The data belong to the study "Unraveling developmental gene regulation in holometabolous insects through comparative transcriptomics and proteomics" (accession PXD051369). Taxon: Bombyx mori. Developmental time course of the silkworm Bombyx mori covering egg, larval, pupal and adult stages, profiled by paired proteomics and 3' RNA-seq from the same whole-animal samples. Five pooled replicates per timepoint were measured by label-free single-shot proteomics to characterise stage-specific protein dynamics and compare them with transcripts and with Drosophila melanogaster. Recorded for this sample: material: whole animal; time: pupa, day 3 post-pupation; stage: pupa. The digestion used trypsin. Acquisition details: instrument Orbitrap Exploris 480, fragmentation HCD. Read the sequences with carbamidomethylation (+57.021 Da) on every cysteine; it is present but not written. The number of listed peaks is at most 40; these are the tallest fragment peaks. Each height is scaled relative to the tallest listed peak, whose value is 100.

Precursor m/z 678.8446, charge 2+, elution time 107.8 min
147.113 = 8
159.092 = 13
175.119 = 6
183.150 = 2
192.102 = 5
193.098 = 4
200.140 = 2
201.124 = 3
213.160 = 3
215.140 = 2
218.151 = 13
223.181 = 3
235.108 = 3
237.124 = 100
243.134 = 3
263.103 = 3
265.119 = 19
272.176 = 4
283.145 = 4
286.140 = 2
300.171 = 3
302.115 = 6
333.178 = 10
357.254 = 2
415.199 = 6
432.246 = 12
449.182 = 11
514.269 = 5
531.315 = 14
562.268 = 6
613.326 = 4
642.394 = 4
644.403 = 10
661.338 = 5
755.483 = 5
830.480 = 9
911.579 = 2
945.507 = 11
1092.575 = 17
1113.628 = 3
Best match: TYFDWIVVDAK
Confidence in the match: 99%
Monoisotopic mass: 1355.6762 Da | Precursor mass error: -1.1 ppm | Measured neutral mass: 1355.675 Da | Residues whose order the peaks leave open: T1-Y2
Peak annotations:
147.11 → y1
159.09 → imm W
200.14 → y2-18
201.12 → y2-17
213.16 → int(IV)
218.15 → y2
235.11 → int(FD-28)
237.12 → a2
263.10 → int(FD)
265.12 → b2
272.18 → int(WI-28)
286.14 → int(VDA)
300.17 → int(WI)
302.12 → int(DW)
333.18 → y3
415.20 → int(DWI)
432.25 → y4
449.18 → int(FDW)
514.27 → int(DWIV)
531.32 → y5
562.27 → int(FDWI)
644.40 → y6
830.48 → y7
945.51 → y8
1092.58 → y9